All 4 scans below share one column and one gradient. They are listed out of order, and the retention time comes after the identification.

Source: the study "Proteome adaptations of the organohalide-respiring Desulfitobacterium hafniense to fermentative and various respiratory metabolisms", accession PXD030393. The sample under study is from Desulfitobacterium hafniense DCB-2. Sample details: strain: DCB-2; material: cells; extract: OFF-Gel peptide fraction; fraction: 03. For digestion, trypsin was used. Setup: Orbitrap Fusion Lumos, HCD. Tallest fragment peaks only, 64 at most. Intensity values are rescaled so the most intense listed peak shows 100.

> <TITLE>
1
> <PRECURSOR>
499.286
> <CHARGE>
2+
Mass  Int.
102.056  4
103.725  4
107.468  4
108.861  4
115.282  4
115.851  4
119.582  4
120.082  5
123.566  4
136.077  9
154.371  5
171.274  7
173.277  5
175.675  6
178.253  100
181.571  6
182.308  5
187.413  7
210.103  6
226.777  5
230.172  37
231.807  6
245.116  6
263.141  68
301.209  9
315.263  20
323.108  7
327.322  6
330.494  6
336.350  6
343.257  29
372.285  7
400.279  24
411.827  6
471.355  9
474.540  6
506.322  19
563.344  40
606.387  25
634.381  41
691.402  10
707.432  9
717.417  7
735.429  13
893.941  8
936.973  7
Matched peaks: 263.141 = y2, 634.381 = b4, 563.344 = b3, 230.172 = whole tag, 343.257 = b1, 606.387 = a4, 315.263 = a1, 506.322 = b2, 735.429 = b5, 136.077 = immonium Y, 707.432 = a5, 717.417 = b5-H2O, 120.082 = immonium F
Best candidate: (tmt)-IYGATPF
Conf.: good
Recorded at 101.7 min

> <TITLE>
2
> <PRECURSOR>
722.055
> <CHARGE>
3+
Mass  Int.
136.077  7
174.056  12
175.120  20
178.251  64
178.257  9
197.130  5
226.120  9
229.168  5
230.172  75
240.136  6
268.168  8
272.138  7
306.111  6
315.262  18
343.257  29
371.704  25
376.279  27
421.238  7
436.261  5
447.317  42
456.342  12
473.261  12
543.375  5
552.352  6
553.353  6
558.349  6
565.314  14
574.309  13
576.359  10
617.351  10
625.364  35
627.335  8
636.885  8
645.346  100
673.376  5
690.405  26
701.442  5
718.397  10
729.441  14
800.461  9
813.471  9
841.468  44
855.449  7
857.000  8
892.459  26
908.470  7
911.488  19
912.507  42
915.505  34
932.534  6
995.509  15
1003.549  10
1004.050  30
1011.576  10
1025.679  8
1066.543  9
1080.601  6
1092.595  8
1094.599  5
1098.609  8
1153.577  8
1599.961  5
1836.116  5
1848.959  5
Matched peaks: 645.346 = b4, 230.172 = whole tag, 841.468 = b6, 447.317 = y2, 912.507 = b7, 376.279 = y1, 690.405 = y4, 995.509 = y6, 574.309 = b3, 473.261 = b2, 617.351 = a4, 1011.576 = b8, 576.359 = y3, 813.471 = a6, 1066.543 = y7, 627.335 = b4-H2O, 1098.609 = b9, 268.168 = int. APV, 1153.577 = y8, 908.470 = y5, 1080.601 = b9-H2O, 558.349 = y3-H2O, 673.376 = y4-NH3
Best candidate: (tmt)-QDTAPVAVSASW(diox)NEAK(tmt)
Conf.: good
Recorded at 80.2 min

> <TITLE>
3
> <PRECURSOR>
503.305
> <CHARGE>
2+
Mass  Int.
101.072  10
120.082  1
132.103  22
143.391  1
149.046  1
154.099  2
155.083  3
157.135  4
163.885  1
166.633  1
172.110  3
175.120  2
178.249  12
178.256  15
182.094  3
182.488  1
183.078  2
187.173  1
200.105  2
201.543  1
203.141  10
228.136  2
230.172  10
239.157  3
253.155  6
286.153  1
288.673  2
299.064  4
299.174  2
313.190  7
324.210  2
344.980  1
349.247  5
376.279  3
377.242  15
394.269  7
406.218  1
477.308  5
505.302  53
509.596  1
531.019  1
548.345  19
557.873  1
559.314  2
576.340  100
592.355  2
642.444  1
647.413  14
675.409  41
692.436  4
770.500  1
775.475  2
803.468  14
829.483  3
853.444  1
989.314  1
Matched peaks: 576.340 = b3, 505.302 = b2, 675.409 = b4, 132.103 = y1, 548.345 = a3, 377.242 = b1, 803.468 = b5, 647.413 = a4, 230.172 = whole tag, 101.072 = immonium Q, 203.141 = y2, 313.190 = y3-H2O, 477.308 = a2, 349.247 = a1, 172.110 = int. QA-CO, 559.314 = b3-NH3, 775.475 = a5, 228.136 = int. VQ, 200.105 = int. QA, 299.174 = int. QAV, 120.082 = immonium F
Best candidate: (tmt)-FQAVQAL
Conf.: firm
Recorded at 97.6 min

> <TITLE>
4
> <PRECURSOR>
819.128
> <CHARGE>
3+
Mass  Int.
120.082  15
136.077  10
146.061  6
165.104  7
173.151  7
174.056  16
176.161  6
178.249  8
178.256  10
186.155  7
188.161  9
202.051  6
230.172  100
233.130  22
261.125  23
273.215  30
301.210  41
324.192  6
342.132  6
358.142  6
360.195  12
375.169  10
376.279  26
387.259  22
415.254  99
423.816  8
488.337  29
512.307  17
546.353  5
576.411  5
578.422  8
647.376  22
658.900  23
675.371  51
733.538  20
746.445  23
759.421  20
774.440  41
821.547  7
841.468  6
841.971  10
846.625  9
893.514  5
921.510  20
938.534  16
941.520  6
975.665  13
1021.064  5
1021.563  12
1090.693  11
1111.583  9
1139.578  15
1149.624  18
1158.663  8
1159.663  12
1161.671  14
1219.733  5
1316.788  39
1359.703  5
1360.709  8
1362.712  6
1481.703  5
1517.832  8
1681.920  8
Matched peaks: 230.172 = whole tag, 415.254 = b2, 675.371 = b4, 774.440 = b5, 301.210 = b1, 1316.788 = y7, 273.215 = a1, 488.337 = y4²⁺, 376.279 = y1, 261.125 = int. PY, 658.900 = y7²⁺, 746.445 = a5, 647.376 = a4, 233.130 = int. PY-CO, 387.259 = a2, 733.538 = y2, 921.510 = b6, 759.421 = y8-NH3²⁺, 512.307 = b3, 1139.578 = b7, 120.082 = immonium F, 975.665 = y4, 360.195 = int. PYV, 1021.563 = y12²⁺+i, 1090.693 = y5, 375.169 = int. NPY, 841.971 = y9²⁺+i, 136.077 = immonium Y, 846.625 = y3, 1111.583 = a7, 423.816 = y3²⁺, 1517.832 = y8-NH3, 1681.920 = y9, 941.520 = int. PEDEIK(tmt), 841.468 = y9²⁺, 342.132 = int. PED, 1219.733 = y6, 1021.064 = y12²⁺, 893.514 = a6
Best candidate: (tmt)-ANPYVFW(diox)PEDEIK(tmt)K(tmt)
Conf.: good
Recorded at 96.3 min